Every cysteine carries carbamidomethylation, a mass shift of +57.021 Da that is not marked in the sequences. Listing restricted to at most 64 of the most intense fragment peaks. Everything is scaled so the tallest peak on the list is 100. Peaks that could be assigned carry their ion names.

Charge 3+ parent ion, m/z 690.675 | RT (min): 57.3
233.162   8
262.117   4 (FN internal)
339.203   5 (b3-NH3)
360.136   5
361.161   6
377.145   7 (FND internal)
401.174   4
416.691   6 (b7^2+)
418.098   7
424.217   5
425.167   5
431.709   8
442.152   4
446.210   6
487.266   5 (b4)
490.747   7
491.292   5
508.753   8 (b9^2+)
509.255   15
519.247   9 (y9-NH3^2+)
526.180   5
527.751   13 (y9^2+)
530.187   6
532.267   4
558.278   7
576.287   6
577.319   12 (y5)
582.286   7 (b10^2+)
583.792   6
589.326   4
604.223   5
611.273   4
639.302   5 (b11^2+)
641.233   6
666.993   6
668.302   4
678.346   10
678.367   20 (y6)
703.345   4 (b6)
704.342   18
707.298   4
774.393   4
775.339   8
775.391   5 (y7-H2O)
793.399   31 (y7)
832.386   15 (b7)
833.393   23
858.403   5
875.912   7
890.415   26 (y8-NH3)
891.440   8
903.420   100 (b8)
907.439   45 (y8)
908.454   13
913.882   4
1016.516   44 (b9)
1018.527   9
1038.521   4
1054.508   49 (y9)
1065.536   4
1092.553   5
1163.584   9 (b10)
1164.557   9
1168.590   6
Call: KVQMTDEAIFNDTSETIK
Match probability: 99%
Mods: none
Formula: C88H144N22O33S
Calculated monoisotopic mass: 2068.9987 Da
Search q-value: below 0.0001
Protein match: Glutamate dehydrogenase/leucine dehydrogenase (SAMN05444388_103443, A0A1M5LF36)

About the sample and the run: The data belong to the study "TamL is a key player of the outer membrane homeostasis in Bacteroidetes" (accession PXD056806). Taxonomy: Flavobacterium johnsoniae. Recorded for this sample: medium: CYE medium. The enzyme used for digestion was trypsin. Instrument: timsTOF Pro.